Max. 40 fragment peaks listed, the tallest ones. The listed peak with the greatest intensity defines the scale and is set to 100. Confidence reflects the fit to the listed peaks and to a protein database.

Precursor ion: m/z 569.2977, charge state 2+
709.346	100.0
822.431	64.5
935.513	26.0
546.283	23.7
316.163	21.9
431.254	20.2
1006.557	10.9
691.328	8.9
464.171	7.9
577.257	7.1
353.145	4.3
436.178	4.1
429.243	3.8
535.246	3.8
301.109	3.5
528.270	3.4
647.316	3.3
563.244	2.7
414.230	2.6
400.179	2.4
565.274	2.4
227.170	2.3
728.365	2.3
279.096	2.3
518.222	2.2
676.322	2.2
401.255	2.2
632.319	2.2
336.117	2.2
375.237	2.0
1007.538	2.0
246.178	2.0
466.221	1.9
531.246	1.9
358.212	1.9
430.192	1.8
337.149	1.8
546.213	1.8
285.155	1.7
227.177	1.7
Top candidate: MAIIYDGQVK (50%) or MAILYDGQVK (50%)
These differ only by I and L, which have the same mass.
Neutral mass: 1136.581 Da
Assigned peaks under the best match: 709.346 = y6, 822.431 = y7, 935.513 = y8, 546.283 = y5, 316.163 = b3, 431.254 = y4, 1006.557 = y9, 691.328 = y6-H2O, 464.171 = internal YDGQ, 429.243 = b4, 528.270 = y5-H2O, 414.230 = y4-NH3, 400.179 = internal DGQV, 279.096 = internal YD, 401.255 = a4, 336.117 = internal YDG, 246.178 = y2, 285.155 = internal GQV

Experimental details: The peptides come from proteins digested with trypsin.